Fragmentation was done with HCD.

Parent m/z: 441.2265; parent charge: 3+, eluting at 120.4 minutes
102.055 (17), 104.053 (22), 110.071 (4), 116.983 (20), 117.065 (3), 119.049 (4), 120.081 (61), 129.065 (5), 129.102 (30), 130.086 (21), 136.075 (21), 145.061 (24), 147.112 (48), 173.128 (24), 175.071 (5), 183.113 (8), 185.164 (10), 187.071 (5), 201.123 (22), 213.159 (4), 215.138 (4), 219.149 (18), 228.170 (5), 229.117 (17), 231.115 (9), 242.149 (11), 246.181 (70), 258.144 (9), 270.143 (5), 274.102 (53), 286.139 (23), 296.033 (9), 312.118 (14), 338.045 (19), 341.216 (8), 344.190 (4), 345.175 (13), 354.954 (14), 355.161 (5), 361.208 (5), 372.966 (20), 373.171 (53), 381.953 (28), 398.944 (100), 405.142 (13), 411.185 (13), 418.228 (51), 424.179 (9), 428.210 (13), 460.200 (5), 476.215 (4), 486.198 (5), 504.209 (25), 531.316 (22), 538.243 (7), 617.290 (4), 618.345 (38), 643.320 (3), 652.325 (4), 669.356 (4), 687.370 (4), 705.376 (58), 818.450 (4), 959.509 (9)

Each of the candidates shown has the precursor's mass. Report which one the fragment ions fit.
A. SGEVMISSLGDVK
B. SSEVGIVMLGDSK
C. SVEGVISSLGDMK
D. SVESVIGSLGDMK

Answer: A

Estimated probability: 0.99
Assigned peaks:
246.181 y2
705.376 y7
274.102 b3
373.171 b4
418.228 y4
147.112 y1
618.345 y6
129.102 y1-H2O
504.209 b5
173.128 int. IS-CO
145.061 b2
286.139 int. GEV
531.316 y5
104.053 immonium M
201.123 int. IS
130.086 y1-NH3
102.055 immonium E
229.117 int. EV
345.175 a4
258.144 int. SLG
231.115 int. VM
183.113 int. IS-H2O
187.071 int. GE
355.161 b4-H2O
361.208 y3
486.198 b5-H2O
175.071 int. SS
228.170 y2-H2O
476.215 a5
818.450 y8
617.290 b6
344.190 y7-H2O++
687.370 y7-H2O
117.065 a2